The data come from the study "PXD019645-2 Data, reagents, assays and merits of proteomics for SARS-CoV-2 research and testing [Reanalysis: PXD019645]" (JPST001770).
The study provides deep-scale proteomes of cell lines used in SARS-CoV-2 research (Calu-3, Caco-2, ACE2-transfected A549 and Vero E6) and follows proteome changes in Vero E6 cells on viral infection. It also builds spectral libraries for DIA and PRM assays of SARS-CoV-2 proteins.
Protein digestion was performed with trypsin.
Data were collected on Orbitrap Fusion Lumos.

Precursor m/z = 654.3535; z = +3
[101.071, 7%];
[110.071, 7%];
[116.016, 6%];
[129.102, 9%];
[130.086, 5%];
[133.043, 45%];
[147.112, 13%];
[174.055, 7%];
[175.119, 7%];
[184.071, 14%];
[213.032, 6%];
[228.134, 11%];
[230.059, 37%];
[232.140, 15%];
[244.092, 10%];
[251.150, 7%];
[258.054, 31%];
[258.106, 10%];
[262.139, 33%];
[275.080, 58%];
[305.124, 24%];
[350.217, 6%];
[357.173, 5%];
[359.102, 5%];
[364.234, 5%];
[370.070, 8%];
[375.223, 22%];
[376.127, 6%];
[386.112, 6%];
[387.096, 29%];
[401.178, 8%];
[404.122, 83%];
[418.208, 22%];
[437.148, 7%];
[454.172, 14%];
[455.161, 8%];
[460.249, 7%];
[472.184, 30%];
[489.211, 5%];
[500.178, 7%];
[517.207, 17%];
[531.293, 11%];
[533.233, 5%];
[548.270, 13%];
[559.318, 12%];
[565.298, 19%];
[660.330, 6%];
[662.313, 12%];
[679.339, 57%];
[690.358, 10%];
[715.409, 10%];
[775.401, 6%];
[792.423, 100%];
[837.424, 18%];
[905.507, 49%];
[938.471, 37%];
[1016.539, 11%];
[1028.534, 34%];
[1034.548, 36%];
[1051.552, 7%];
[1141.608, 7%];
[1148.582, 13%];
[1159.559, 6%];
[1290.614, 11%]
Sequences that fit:
* AGQDVVLHLPTDGVVLDGR (confidence 0.90)
Mods: none | Chemical formula: C85H141N25O28 | Precursor error: +0.4 ppm | Observed mass: 1960.039 Da | Order not shown by the fragments: A1-H8, P10-D12, G13-V14, L16-D17
Peak identities:
mz,ion
101.07,a2
110.07,imm. H
175.12,y1
232.14,y2
460.25,y4
559.32,y5
715.41,y7
1028.53,y10
1141.61,y11